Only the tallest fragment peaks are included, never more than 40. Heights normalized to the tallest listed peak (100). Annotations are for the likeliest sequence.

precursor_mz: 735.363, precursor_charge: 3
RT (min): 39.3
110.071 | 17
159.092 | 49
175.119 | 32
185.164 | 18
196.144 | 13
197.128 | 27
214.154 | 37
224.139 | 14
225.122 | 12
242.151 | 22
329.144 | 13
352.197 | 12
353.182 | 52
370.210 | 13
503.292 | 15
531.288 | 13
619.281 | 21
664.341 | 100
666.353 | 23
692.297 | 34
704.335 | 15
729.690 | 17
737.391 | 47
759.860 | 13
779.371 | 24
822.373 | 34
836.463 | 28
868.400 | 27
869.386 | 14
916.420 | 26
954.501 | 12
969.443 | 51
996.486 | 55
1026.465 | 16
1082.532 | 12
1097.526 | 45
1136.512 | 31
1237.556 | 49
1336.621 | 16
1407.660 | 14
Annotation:
- 175.119: y1
- 664.341: y6
- 779.371: y7
- 916.420: y8
- 1136.512: y10
- 1237.556: y11
- 619.281: y11^2
- 1336.621: y12
- 1407.660: y13
- 704.335: y13^2
- 868.400: y16^2
- 242.151: b2
- 370.210: b3
- 759.860: y14-NH3^2
- 224.139: b2-H2O
- 225.122: b2-NH3
- 352.197: b3-H2O
- 353.182: b3-NH3
- 214.154: a2
- 729.690: parent-NH3^3
- 329.144: int(AEQ)
- 110.071: H immonium
Top candidate: QLQVAEQAVTGYHDPFSGTR
Match confidence: 0.99
Matched intensity: 53% | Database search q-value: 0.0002 | Protein match: Epiplakin 1 (EPPK1, A0A3Q1LMV9) | Protein positions: 354-373 | Taxon: Bos taurus | Order not shown by the fragments: Q1-L2, A5-Q7, G11-Y12, P15-T19

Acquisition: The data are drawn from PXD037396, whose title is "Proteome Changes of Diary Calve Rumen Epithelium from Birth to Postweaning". Species: Bos taurus. Recorded for this sample: strain: Holstein; material: rumen epithelium. The digestion used trypsin. The fragmentation method was HCD, and the measurements were made on Q Exactive HF.